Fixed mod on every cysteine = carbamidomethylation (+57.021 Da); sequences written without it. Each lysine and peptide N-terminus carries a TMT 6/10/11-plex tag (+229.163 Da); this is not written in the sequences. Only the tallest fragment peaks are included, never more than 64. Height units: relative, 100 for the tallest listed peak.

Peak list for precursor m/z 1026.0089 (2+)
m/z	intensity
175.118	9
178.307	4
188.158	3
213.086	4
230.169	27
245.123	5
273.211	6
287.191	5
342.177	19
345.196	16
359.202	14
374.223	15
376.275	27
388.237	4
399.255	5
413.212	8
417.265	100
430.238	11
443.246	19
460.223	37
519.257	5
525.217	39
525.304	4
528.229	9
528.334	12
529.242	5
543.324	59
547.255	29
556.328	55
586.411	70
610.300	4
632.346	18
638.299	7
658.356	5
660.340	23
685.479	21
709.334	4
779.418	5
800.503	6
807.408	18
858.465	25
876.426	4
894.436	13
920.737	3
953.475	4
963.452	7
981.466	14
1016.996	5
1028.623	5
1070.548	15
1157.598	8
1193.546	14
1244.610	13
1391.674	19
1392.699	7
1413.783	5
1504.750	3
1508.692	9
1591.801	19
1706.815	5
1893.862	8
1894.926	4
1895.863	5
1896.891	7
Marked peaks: 175.12 y1 | 359.20 y3 | 430.24 y4 | 543.32 y5 | 658.36 y6 | 858.47 y8 | 1070.55 y10 | 1244.61 y12 | 1391.67 y13 | 1504.75 y14 | 1591.80 y15 | 1706.82 y16 | 345.20 b1 | 460.22 b2 | 547.26 b3 | 660.34 b4 | 807.41 b5 | 894.44 b6 | 981.47 b7 | 1193.55 b9 | 1508.69 b12 | 245.12 y2-NH3 | 342.18 y3-NH3 | 413.21 y4-NH3 | 529.24 b3-H2O | 876.43 b6-H2O | 963.45 b7-H2O | 519.26 a3 | 632.35 a4 | 953.48 a7 | 1017.00 precursor-H2O^2 | 213.09 internal PD | 528.23 internal PDVTD | 230.17 whole tag
Proposed peptide: DDSIFSSPDVTDIAPSR (firm, 99%)
Molecular formula: C85[13C]4H140N21[15N]O33
Mass error: -1.2 ppm
Matched intensity: 51%
Bond coverage: 13 of 16
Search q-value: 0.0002
Neutral mass: 2050.003 Da

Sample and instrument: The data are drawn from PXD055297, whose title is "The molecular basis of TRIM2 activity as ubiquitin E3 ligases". The study covers Homo sapiens and Mus musculus. Recorded for this sample: method: TMT isobaric labelling, high pH reversed-phase fractionation, nanoLC-MS/MS DDA; fraction: fraction 7. Cleavage enzyme: trypsin. The technique used to fragment the peptides was HCD.